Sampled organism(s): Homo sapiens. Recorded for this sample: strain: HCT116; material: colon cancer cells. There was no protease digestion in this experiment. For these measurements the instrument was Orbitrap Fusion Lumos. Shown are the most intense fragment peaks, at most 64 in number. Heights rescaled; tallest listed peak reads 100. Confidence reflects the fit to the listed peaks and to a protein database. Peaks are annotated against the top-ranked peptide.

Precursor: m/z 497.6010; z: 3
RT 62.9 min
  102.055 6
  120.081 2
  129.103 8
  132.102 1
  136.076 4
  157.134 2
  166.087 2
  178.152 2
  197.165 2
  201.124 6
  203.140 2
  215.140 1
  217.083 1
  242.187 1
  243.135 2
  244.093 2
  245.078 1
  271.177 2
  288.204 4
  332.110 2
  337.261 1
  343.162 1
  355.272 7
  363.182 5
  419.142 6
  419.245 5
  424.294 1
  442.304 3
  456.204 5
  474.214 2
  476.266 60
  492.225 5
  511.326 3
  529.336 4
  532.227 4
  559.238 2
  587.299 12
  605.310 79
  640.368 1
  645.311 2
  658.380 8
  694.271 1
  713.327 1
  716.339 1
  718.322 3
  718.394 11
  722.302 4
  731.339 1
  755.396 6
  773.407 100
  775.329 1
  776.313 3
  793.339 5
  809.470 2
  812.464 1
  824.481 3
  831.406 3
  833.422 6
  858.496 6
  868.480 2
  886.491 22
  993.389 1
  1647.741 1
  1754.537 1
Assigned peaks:
132.102	y1 +L
288.204	y2 +R
419.245	y3 +M
476.266	y4 +G
605.310	y5 +E
718.394	y6 +I
833.422	y7 +D
242.187	b2 +KL
355.272	b3 +L
442.304	b4 +S
529.336	b5 +S
658.380	b6 +E
773.407	b7 +D
886.491	b8 +I
271.177	y2-NH3
587.299	y5-H2O
337.261	b3-H2O
424.294	b4-H2O
511.326	b5-H2O
640.368	b6-H2O
755.396	b7-H2O
868.480	b8-H2O
858.496	a8
201.124	int. LS
215.140	int. IE-CO
217.083	int. SE
243.135	int. IE
245.078	int. ED
332.110	int. SED
419.142	int. SSED
474.214	int. EGMR
102.055	immonium E
Call: KLLSSEDIEGMRL
Probability correct: 99%
Modified residues: none
Formula: C63H111N17O22S
Monoisotopic mass: 1489.7810 Da
Intensity explained: 81%
Cleavages seen: 11 of 12
Species: Homo sapiens
Residues whose order the peaks leave open: K1-L2